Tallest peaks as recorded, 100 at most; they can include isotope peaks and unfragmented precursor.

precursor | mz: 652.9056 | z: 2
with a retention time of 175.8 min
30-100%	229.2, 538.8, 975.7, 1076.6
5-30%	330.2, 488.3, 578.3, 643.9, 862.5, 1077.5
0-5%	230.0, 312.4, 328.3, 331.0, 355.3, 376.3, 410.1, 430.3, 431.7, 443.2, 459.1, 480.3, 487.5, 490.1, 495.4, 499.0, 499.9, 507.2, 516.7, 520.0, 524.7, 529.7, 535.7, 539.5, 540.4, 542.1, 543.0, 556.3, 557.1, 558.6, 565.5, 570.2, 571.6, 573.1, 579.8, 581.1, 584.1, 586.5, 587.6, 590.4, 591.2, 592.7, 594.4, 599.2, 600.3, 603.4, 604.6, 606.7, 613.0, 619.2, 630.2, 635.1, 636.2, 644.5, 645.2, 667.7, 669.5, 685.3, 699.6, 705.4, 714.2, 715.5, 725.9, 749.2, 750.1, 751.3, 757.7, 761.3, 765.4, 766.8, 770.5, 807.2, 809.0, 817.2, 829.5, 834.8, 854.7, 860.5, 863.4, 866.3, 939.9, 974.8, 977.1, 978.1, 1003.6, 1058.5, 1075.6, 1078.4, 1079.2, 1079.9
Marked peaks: 229.2 = y2, 330.2 = y3, 556.3 = y5, 636.2 = b4, 643.9 = precursor-H2O++, 862.5 = b6, 863.4 = b6 13C, 975.7 = b7, 1076.6 = b8, 1077.5 = b8 13C
First choice: (+229.16)-GTFTLLITPL, 99%
Modifications: a TMT 6/10/11-plex tag on the N-terminus
Calculated mass: 1303.7954 Da
Precursor mass error: +0.9 ppm
Cleavages seen: 5 of 9
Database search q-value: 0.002
Precursor neutral mass: 1303.797 Da

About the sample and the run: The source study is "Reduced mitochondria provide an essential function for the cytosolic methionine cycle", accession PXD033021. Sample organism: Paratrimastix pyriformis. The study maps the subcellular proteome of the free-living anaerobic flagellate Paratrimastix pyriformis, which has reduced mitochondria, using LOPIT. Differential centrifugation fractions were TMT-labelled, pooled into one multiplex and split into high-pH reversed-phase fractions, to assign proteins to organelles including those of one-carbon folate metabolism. The sample: material: cells; tmt channels: differential centrifugation subcellular fractions (LOPIT). Proteins were digested with trypsin. Note that the data were acquired on Orbitrap Fusion with CID fragmentation. Expect fragment mass errors of up to 0.5 m/z.